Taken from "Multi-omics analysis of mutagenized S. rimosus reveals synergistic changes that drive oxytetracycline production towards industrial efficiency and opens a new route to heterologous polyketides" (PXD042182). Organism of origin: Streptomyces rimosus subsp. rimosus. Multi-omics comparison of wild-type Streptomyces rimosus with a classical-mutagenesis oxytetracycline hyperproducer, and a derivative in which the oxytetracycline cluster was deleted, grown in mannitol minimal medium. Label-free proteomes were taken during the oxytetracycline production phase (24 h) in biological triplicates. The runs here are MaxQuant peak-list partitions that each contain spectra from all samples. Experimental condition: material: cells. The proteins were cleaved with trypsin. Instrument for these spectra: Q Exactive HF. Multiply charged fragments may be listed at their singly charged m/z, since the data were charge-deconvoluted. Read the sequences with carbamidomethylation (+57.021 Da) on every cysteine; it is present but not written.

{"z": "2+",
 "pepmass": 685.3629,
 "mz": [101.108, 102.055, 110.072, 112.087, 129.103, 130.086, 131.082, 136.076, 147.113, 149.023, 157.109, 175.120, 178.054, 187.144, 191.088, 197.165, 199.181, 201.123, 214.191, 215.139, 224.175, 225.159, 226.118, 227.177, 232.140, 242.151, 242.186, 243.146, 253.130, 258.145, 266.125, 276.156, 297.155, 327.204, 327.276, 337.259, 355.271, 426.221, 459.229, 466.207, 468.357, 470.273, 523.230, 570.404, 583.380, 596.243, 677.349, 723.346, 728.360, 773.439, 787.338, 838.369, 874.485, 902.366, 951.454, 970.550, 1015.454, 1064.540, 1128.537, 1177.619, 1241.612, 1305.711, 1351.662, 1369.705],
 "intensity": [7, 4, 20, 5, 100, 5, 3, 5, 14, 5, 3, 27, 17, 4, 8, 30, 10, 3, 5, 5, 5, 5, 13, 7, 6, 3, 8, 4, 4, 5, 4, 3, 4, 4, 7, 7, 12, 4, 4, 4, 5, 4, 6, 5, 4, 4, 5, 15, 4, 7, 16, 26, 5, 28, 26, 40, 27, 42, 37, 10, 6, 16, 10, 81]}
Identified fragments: 175.120 (y1 +R), 466.207 (y4 +GM(+15.99)S), 523.230 (y5 +G), 787.338 (y7 +TY), 902.366 (y8 +D), 1015.454 (y9 +I), 1128.537 (y10 +I), 1241.612 (y11 +I), 242.186 (b2 +KI), 355.271 (b3 +I), 468.357 (b4 +I), 583.380 (b5 +D), 157.109 (y1-H2O), 459.229 (y5-CH4SO), 723.346 (y7-CH4SO), 838.369 (y8-CH4SO), 951.454 (y9-CH4SO), 1064.540 (y10-CH4SO), 1177.619 (y11-CH4SO), 224.175 (b2-H2O), 225.159 (b2-NH3), 337.259 (b3-H2O), 101.108 (a1), 214.191 (a2), 327.276 (a3), 112.087 (Imm-R-NH3), 136.076 (Imm-Y)
Peptide call: KIIIDTYGGM(+15.99)SR (firm)
Molecular formula: C59H100N16O19S; Matched intensity: 43%; Backbone bonds with an ion: 8 of 11; Stretches of unproven order: T6-Y7, G9-S11